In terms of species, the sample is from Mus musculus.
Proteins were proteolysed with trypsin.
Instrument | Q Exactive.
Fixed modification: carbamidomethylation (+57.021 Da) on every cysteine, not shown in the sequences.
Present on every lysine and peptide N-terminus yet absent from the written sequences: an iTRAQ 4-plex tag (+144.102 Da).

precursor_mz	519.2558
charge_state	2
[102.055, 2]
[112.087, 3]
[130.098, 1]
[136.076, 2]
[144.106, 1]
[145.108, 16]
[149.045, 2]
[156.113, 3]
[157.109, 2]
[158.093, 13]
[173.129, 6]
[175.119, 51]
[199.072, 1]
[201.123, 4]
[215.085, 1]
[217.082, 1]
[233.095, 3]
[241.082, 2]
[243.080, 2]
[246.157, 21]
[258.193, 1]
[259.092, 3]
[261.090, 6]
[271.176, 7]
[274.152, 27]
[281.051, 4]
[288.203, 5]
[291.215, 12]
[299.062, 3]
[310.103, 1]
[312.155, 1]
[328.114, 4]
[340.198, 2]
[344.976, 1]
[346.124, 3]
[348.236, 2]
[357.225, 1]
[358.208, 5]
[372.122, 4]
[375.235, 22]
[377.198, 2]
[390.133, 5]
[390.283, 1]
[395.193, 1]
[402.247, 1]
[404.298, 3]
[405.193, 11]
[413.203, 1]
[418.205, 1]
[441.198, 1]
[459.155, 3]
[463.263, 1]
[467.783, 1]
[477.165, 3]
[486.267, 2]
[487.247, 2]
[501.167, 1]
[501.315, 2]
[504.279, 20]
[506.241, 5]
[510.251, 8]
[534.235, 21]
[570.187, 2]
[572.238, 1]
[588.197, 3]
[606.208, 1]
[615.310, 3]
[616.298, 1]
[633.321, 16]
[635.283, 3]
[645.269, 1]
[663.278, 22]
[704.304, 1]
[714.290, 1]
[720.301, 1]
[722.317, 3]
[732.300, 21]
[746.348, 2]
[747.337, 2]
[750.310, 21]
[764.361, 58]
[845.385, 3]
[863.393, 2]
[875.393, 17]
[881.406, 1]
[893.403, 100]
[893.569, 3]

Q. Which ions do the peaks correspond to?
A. y1 +R at 175.119, y2 +I at 288.203, y3 +S at 375.235, y4 +E at 504.279, y5 +E at 633.321, y6 +M at 764.361, b1 +E at 274.152, b2 +M at 405.193, b3 +E at 534.235, b4 +E at 663.278, b5 +S at 750.310, b6 +I at 863.393, y1-H2O at 157.109, y1-NH3 at 158.093, y2-NH3 at 271.176, y3-H2O at 357.225, y3-NH3 at 358.208, y4-H2O at 486.267, y4-NH3 at 487.247, y5-H2O at 615.310, y5-NH3 at 616.298, y6-H2O at 746.348, y6-NH3 at 747.337, b4-H2O at 645.269, b5-H2O at 732.300, b6-H2O at 845.385, a1 at 246.157, a2 at 377.198, a3 at 506.241, a4 at 635.283, a5 at 722.317, precursor-H2O^2 at 510.251, internal-SI-CO at 173.129, internal-ES-H2O at 199.072, internal-SI at 201.123, internal-ES at 217.082, internal-ME-CO at 233.095, internal-EE-H2O at 241.082, internal-ME-H2O at 243.080, internal-EE at 259.092, internal-ME at 261.090, internal-EES-H2O at 328.114, internal-EES at 346.124, internal-MEE-H2O at 372.122, internal-MEE at 390.133, internal-MEES at 477.165, immonium E at 102.055, immonium R-NH3 at 112.087, whole tag at 145.108

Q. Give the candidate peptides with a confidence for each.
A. EMEESIR (confident)

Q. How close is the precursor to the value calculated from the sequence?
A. The m/z calculates to 519.2563, so the error is -1.0 ppm.

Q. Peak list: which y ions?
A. y1, y2, y3, y4, y5 and y6.

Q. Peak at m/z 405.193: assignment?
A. The ion at m/z 405.193 is b2, corresponding to the first 2 residues (EM), charge 1+.

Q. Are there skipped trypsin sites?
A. Missed cleavages: none.